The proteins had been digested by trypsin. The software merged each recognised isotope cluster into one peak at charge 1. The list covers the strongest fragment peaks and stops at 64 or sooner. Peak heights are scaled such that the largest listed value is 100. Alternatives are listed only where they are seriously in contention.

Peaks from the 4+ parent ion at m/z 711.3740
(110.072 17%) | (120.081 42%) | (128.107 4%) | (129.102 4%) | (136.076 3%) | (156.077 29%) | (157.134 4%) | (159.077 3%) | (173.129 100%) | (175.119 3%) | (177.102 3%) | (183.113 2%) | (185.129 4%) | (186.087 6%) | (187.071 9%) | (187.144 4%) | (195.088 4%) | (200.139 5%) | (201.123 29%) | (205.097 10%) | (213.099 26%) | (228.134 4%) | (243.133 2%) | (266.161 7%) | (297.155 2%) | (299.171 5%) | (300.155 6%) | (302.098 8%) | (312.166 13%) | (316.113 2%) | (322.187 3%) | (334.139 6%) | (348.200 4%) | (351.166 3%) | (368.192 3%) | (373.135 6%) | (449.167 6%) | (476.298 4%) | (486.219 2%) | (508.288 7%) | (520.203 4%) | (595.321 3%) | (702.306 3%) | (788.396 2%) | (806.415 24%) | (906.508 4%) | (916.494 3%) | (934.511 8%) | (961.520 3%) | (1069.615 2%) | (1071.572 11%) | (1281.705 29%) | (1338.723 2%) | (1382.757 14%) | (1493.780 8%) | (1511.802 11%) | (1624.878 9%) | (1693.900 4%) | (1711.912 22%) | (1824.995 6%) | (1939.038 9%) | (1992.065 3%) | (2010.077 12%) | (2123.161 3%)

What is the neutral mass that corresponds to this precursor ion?
Take the m/z, subtract 1.00728, multiply what remains by 4, and you get 2841.467 Da.

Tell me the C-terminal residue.
Residue: histidine (H).

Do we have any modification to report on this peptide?
The answer is no.

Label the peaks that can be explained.
| m/z | ion |
|---|---|
| 110.072 | imm. H |
| 120.081 | imm. F |
| 156.077 | y1 |
| 157.134 | int AL-CO |
| 159.077 | int GE-CO |
| 173.129 | a2 |
| 177.102 | int FG-CO |
| 183.113 | b2-H2O |
| 185.129 | int AL |
| 186.087 | int AN |
| 187.071 | int GE |
| 195.088 | y2-H2O |
| 200.139 | int NL-CO |
| 201.123 | b2 |
| 205.097 | int FG |
| 213.099 | y2 |
| 228.134 | int NL |
| 243.133 | int IE |
| 266.161 | int HK |
| 299.171 | int LAN |
| 300.155 | int DAL |
| 302.098 | int GED |
| 312.166 | y3 |
| 316.113 | int EDA |
| 334.139 | int FGE |
| 348.200 | int PLH |
| 373.135 | int GEDA |
| 449.167 | int FGED |
| 476.298 | int PLHK |
| 508.288 | y5 |
| 595.321 | y6 |
| 702.306 | b7-H2O |
| 806.415 | y8 |
| 916.494 | y9-H2O |
| 934.511 | y9 |
| 1071.572 | y10 |
| 1281.705 | y12 |
| 1382.757 | y13 |
| 1493.780 | y14-H2O |
| 1511.802 | y14 |
| 1624.878 | y15 |
| 1693.900 | y16-H2O |
| 1711.912 | y16 |
| 1824.995 | y17 |
| 1939.038 | y18 |
| 1992.065 | y19-H2O |
| 2010.077 | y19 |
| 2123.161 | y20 |

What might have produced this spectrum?
SIFGEDALANLSIETPLHKPNSPVVGH (high, 99%)

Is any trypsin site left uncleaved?
The peptide contains none.

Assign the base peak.
m/z 173.129 = a2; the first 2 residues (SI), charge 1+, minus CO.